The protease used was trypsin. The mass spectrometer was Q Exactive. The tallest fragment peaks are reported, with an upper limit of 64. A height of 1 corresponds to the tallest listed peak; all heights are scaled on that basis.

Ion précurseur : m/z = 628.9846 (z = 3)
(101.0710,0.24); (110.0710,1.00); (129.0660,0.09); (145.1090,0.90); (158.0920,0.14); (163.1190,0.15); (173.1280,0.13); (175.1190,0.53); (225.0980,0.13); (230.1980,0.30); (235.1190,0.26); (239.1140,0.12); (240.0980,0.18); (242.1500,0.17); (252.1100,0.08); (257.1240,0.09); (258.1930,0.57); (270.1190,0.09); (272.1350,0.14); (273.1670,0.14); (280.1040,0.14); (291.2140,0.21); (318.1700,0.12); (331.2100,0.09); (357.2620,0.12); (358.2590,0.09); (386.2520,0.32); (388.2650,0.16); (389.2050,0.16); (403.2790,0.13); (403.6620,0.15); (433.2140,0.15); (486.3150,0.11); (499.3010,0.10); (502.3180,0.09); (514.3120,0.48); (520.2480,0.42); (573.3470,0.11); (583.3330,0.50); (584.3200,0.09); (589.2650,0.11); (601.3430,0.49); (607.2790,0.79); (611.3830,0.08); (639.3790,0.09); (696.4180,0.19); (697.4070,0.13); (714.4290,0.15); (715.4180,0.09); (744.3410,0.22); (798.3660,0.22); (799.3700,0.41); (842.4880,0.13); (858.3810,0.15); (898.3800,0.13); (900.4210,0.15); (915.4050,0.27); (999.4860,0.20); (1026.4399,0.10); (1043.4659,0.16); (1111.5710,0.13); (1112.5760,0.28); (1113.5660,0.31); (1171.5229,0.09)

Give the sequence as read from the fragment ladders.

The precursor is at m/z 628.9846, its charge is 3+, and its neutral mass is 1883.932 Da.

Stepping through the y ions from the C-terminus, beginning from water plus a proton (19.018):
y1 175.1190: +156.1012 = R
y 433.2140: +258.0950 = perhaps E + E
y 520.2480: +87.0340 = S
y 607.2790: +87.0310 = S
y 744.3410: +137.0620 = H
y 858.3810: +114.0400 = N
y 915.4050: +57.0240 = G
y 1043.4659: +128.0609 = Q
y 1171.5229: +128.0570 = Q
From: last y ion; to: whole peptide (MH+); difference: 713.42 = an open gap

Start at 1.007 (a proton) and follow the b series from the N-terminus:
b1 258.1930: +257.1857 = L/I with the terminal +144.10
b2 386.2520: +128.0590 = Q
b3 514.3120: +128.0600 = Q
b4 601.3430: +87.0310 = S
b5 714.4290: +113.0860 = L/I
b6 842.4880: +128.0590 = Q

These steps get as far as (+144.10)-LQQSLQQGNHSS(258.0950 Da)R, leaving the gaps open. Leu and Ile weigh the same, so both are written L.

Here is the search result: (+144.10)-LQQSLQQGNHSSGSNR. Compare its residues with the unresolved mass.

- GSN: calculated 258.096, observed 258.0950
Peptide mass: 1883.932 Da (calculated).

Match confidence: confident, 99%
Ion assignments: immonium Q at 101.07, immonium H at 110.07, whole tag at 145.11, y1-NH3 at 158.09, y1 at 175.12, internal HS at 225.10, a1 at 230.20, internal LQ at 242.15, internal NH at 252.11, internal QQ at 257.12, b1 at 258.19, y2-NH3 at 272.14, a2 at 358.26, b2 at 386.25, y4 at 433.21, a3 at 486.32, b3 at 514.31, y5 at 520.25, a4 at 573.35, b4-H2O at 583.33, b4-NH3 at 584.32, y6-H2O at 589.27, b4 at 601.34, y6 at 607.28, b5-H2O at 696.42, b5-NH3 at 697.41, b5 at 714.43, y7 at 744.34, b6 at 842.49, y8 at 858.38, y9-NH3 at 898.38, y9 at 915.41, y10-NH3 at 1026.44, y10 at 1043.47, y11 at 1171.52